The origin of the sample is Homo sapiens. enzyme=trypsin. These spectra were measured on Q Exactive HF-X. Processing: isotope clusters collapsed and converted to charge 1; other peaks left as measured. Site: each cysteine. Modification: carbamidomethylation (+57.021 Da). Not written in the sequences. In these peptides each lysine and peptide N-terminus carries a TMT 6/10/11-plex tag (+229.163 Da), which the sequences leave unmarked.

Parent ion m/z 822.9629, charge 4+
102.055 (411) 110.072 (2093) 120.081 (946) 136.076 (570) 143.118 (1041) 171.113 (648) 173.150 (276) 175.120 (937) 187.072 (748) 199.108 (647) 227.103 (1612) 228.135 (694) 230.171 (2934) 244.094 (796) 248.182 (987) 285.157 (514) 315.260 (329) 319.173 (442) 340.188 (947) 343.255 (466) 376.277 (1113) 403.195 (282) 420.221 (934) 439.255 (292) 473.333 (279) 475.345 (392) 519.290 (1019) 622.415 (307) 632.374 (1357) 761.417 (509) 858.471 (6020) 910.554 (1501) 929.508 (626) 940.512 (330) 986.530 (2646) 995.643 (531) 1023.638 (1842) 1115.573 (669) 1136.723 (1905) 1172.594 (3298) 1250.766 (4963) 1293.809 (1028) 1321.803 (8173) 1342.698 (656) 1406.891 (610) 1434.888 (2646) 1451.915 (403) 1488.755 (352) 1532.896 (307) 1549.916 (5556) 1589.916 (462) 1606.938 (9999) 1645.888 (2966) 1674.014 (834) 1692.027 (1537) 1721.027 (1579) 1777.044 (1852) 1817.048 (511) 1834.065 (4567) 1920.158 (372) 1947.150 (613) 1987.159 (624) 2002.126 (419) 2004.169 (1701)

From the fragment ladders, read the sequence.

The 4+ precursor ion, m/z 822.9629, has neutral mass 3287.822 Da.

y fragments, read from the C-terminus, starting with one water and one proton (19.018):
y1 175.120: +156.102 = R
y3 319.173: +144.053 = maybe G + S; order not shown
y4 420.221: +101.048 = T
y5 519.290: +99.069 = V
y6 632.374: +113.084 = L/I
y7 761.417: +129.043 = E
y8 858.471: +97.054 = P
y9 929.508: +71.037 = A
y10 986.530: +57.022 = G
y11 1115.573: +129.043 = E
y12 1172.594: +57.021 = G
y14 1342.698: +170.104 = maybe A + V, or G + L/I; order not shown
Beyond the last y ion, up to the whole peptide (MH+): 1946.13 = residues not identified by this step

The b series is read from the N-terminus and starts from a proton (1.007):
b? 910.554: +909.547 = residues not identified by this step
b? 1023.638: +113.084 = L/I
b? 1136.723: +113.085 = L/I
b? 1250.766: +114.043 = N
b? 1321.803: +71.037 = A
b? 1434.888: +113.085 = L/I
b? 1549.916: +115.028 = D
b? 1606.938: +57.022 = G
b? 1777.044: +170.106 = maybe A + V, or G + L/I; order not shown
b? 1834.065: +57.021 = G
b? 1947.150: +113.085 = L/I
b? 2004.169: +57.019 = G

Between the cleavages of b 2004.169 and y 1172.594, by the precursor mass: 113.07 = L/I

Together the steps give <gap 909.547>LLNALDG<gap 170.106>GLGLGEGAPELVT<gap 144.053>R, with each open stretch written as its mass. Mass does not tell L from I, so L stands for either.

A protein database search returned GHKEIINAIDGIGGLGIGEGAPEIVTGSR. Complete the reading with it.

(tmt)-GHK(tmt)E weighs 909.544, for the gap of 909.547.
IG weighs 170.106, for the gap of 170.106.
GS weighs 144.053, for the gap of 144.053.
Its calculated mass is 3287.824 Da, and the precursor gives 3287.822.

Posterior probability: 0.99
Fragment annotation: 102.055 [imm(E)]; 110.072 [imm(H)]; 143.118 [int(GI-CO)]; 171.113 [int(GI)]; 175.120 [y1]; 187.072 [int(GE)]; 199.108 [int(PE-CO)]; 227.103 [int(PE)]; 228.135 [int(IN)]; 230.171 [whole tag]; 244.094 [int(GEG)]; 285.157 [int(GIGG)]; 319.173 [y3]; 340.188 [int(PEI)]; 403.195 [y4-NH3]; 420.221 [y4]; 439.255 [int(PEIV)]; 519.290 [y5]; 632.374 [y6]; 761.417 [y7]; 858.471 [y8]; 910.554 [b4]; 929.508 [y9]; 986.530 [y10]; 995.643 [a5]; 1023.638 [b5]; 1115.573 [y11]; 1136.723 [b6]; 1172.594 [y12]; 1250.766 [b7]; 1293.809 [a8]; 1321.803 [b8]; 1342.698 [y14]; 1406.891 [a9]; 1434.888 [b9]; 1532.896 [b10-NH3]; 1549.916 [b10]; 1589.916 [b11-NH3]; 1606.938 [b11]; 1777.044 [b13]; 1817.048 [b14-NH3]; 1834.065 [b14]; 1947.150 [b15]; 1987.159 [b16-NH3]; 2004.169 [b16]